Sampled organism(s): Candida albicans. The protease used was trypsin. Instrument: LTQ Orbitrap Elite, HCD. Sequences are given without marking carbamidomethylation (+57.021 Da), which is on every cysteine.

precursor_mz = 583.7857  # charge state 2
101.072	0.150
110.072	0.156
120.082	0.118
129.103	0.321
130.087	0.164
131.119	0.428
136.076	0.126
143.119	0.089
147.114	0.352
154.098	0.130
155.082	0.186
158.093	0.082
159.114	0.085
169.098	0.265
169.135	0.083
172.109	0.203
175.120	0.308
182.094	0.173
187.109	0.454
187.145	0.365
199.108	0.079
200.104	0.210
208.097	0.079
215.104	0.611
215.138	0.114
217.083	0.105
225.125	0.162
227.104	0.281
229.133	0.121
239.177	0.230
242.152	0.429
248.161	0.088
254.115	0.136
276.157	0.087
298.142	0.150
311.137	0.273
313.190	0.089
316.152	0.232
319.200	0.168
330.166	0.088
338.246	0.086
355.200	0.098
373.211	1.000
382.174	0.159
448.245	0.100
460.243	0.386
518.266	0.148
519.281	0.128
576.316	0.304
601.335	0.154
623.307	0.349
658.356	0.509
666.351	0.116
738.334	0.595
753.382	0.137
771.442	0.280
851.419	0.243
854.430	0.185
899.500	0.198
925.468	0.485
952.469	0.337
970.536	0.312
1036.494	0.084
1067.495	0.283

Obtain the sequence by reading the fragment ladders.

The precursor ion (m/z 583.7857, charge 2+) has a neutral mass of 1165.557 Da.

y series, C-terminal residue first, counted from water plus a proton (19.018):
y1 147.114: +128.096 = K
y2 276.157: +129.043 = E
y3 373.211: +97.054 = P
y4 460.243: +87.032 = S
y5 623.307: +163.064 = Y
y6 738.334: +115.027 = D
y7 851.419: +113.085 = L/I
y8 952.469: +101.050 = T
y9 1067.495: +115.026 = D
Difference between MH+ and the last y ion: 99.07 = V

From the N-terminus, the b series, with one proton (1.007) as its origin:
b2 215.104: +214.097 = possibly D + V (order not shown)
b3 316.152: +101.048 = T

Spectrum assigned to VDTLDYSPEK (calc. 1165.550 Da). The ladders do not distinguish L from I.

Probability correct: 99%
Identified fragments: 147.114 = y1+; 276.157 = y2+; 373.211 = y3+; 460.243 = y4+; 623.307 = y5+; 738.334 = y6+; 851.419 = y7+; 952.469 = y8+; 1067.495 = y9+; 215.104 = b2+; 316.152 = b3+; 129.103 = y1-H2O+; 130.087 = y1-NH3+; 355.200 = y3-H2O+; 298.142 = b3-H2O+; 187.109 = a2+; 330.166 = internal-DTL; 136.076 = imm Y
Likely co-fragmented peptide: IQATSFAEATK (2+, m/z 583.81): 242.152 = b2+; 248.161 = y2+; 313.190 = b3+; 319.200 = y3+; 448.245 = y4+; 519.281 = y5+; 666.351 = y6+; 753.382 = y7+; 854.430 = y8+; 925.468 = y9+